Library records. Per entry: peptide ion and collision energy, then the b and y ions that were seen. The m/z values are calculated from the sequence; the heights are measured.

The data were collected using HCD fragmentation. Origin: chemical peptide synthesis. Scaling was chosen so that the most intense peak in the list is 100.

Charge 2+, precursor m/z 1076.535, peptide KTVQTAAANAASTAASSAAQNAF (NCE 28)
<peaks>
mz:166.086 ab:8 = y1
mz:230.150 ab:5 = b2
mz:237.123 ab:14 = y2
mz:329.218 ab:11 = b3
mz:351.166 ab:29 = y3
mz:457.277 ab:12 = b4
mz:479.225 ab:44 = y4
mz:514.280 ab:14 = b11(2+)
mz:550.262 ab:23 = y5
mz:557.796 ab:3 = b12(2+)
mz:558.325 ab:15 = b5
mz:608.320 ab:8 = b13(2+)
mz:621.299 ab:9 = y6
mz:629.362 ab:38 = b6
mz:643.839 ab:20 = b14(2+)
mz:679.357 ab:41 = b15(2+)
mz:700.399 ab:50 = b7
mz:708.331 ab:13 = y7
mz:722.873 ab:16 = b16(2+)
mz:766.389 ab:7 = b17(2+)
mz:771.436 ab:58 = b8
mz:795.363 ab:18 = y8
mz:801.908 ab:11 = b18(2+)
mz:837.426 ab:15 = b19(2+)
mz:866.400 ab:17 = y9
mz:885.479 ab:38 = b9
mz:901.456 ab:15 = b20(2+)
mz:937.437 ab:9 = y10
mz:956.516 ab:52 = b10
mz:958.477 ab:27 = b21(2+)
mz:993.996 ab:100 = b22(2+)
mz:1027.553 ab:69 = b11
mz:1038.485 ab:4 = y11
mz:1114.585 ab:27 = b12
mz:1125.517 ab:6 = y12
mz:1196.554 ab:5 = y13
mz:1215.633 ab:25 = b13
mz:1286.670 ab:30 = b14
mz:1357.707 ab:30 = b15
mz:1444.739 ab:9 = b16
</peaks>

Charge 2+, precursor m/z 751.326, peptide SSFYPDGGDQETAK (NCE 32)
<peaks>
mz:147.113 ab:2 = y1
mz:175.071 ab:3 = b2
mz:218.150 ab:2 = y2
mz:319.198 ab:4 = y3
mz:322.140 ab:29 = b3
mz:448.240 ab:3 = y4
mz:485.203 ab:3 = b4
mz:509.228 ab:37 = y10(2+)
mz:576.299 ab:10 = y5
mz:582.256 ab:1 = b5
mz:590.759 ab:10 = y11(2+)
mz:691.326 ab:2 = y6
mz:748.347 ab:3 = y7
mz:754.304 ab:1 = b7
mz:805.369 ab:22 = y8
mz:920.396 ab:14 = y9
mz:1017.448 ab:100 = y10
mz:1180.512 ab:7 = y11
mz:1327.580 ab:1 = y12
</peaks>

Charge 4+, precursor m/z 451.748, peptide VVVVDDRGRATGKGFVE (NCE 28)
<peaks>
mz:148.060 ab:7 = y1
mz:199.144 ab:11 = b2
mz:247.129 ab:3 = y2
mz:298.213 ab:1 = b3
mz:393.219 ab:2 = y11(3+)
mz:394.197 ab:1 = y3
mz:397.281 ab:1 = b4
mz:431.562 ab:10 = y12(3+)
mz:451.925 ab:1 = b13(3+)
mz:469.904 ab:1 = y13(3+)
mz:502.927 ab:7 = y14(3+)
mz:519.955 ab:2 = b15(3+)
mz:535.950 ab:100 = y15(3+)
mz:552.978 ab:1 = b16(3+)
mz:568.972 ab:40 = y16(3+)
mz:579.314 ab:1 = y5
mz:589.325 ab:2 = y11(2+)
mz:646.839 ab:1 = y12(2+)
mz:704.352 ab:1 = y13(2+)
mz:705.894 ab:1 = b14(2+)
mz:753.887 ab:1 = y14(2+)
mz:779.428 ab:1 = b15(2+)
mz:803.421 ab:1 = y15(2+)
</peaks>